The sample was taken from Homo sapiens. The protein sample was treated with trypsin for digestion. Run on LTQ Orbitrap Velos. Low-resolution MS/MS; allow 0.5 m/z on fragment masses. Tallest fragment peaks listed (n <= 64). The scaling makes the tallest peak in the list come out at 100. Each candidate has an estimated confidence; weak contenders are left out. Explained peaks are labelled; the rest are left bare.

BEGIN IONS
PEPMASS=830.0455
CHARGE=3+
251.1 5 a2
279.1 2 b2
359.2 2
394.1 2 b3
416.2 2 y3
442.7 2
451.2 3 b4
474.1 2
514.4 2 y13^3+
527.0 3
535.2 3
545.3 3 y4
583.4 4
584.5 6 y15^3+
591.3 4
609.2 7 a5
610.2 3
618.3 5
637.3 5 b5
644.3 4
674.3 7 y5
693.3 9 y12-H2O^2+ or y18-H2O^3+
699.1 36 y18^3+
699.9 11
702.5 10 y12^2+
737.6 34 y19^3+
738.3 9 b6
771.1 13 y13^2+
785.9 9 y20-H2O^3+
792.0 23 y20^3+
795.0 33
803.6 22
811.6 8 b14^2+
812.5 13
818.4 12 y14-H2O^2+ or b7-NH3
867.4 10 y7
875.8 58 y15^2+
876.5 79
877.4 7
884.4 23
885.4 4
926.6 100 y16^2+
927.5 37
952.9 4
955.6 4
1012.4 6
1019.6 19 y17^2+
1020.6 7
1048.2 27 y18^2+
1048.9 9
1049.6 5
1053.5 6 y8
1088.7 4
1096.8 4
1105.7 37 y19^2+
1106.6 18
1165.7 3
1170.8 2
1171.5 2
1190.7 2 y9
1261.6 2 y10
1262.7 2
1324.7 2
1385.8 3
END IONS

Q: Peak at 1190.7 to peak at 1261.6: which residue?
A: The difference is 70.9, which corresponds to alanine (A), residue mass 71.0.

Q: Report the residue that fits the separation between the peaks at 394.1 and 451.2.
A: They sit 57.1 apart, and that matches glycine (G) (residue mass 57.0).

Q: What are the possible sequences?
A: DYDGWTPLHAAAHWGK[+8.0142]EEAC[+57.0215]R[+10.0083] [confident]